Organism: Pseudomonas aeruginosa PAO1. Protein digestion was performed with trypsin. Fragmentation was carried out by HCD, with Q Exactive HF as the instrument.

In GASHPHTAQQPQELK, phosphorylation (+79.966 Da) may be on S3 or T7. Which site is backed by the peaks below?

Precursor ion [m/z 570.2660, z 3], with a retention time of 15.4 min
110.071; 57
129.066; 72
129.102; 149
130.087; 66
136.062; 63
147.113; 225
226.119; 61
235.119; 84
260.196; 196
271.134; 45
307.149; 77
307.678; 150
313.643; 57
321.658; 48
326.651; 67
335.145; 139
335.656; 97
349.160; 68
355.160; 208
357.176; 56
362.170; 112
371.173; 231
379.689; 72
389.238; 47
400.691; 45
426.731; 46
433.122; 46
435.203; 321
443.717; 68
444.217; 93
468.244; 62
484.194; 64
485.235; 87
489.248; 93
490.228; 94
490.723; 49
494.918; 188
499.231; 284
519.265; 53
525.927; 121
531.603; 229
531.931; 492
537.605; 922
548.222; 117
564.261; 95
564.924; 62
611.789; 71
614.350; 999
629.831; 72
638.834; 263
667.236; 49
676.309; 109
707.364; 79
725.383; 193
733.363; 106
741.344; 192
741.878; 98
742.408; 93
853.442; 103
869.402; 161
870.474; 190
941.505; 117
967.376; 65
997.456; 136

The peptide is GAS(ph)HPHTAQQPQELK; the site is S3. The modification must be on S3, not on T7, to fit y11^2+ at 638.834, b6 at 667.236 and y12^2+ at 707.364.

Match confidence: secure
Matched peaks: 110.07 imm(H), 129.07 b2, 129.10 y1-18, 130.09 y1-17, 147.11 y1, 226.12 internal QP, 235.12 internal HP, 260.20 y2, 307.68 y5^2+, 335.15 b4-98, 335.66 b7-98^2+, 355.16 internal PQE, 371.17 b8-98^2+, 389.24 y3, 426.73 y7-18^2+, 433.12 b4, 435.20 b9-98^2+, 468.24 internal PQEL, 484.19 b9^2+, 499.23 b10-98^2+, 537.61 precursor-98^3+, 548.22 b10^2+, 564.26 precursor-18^3+, 611.79 b12-98^2+, 614.35 y5, 629.83 y11-18^2+, 638.83 y11^2+, 667.24 b6, 676.31 b13-98^2+, 707.36 y12^2+, 725.38 y6-17, 741.34 b8-98, 741.88 y13-98^2+, 742.41 y6, 853.44 y7-17, 869.40 b9-98, 870.47 y7, 941.51 y8, 967.38 b9, 997.46 b10-98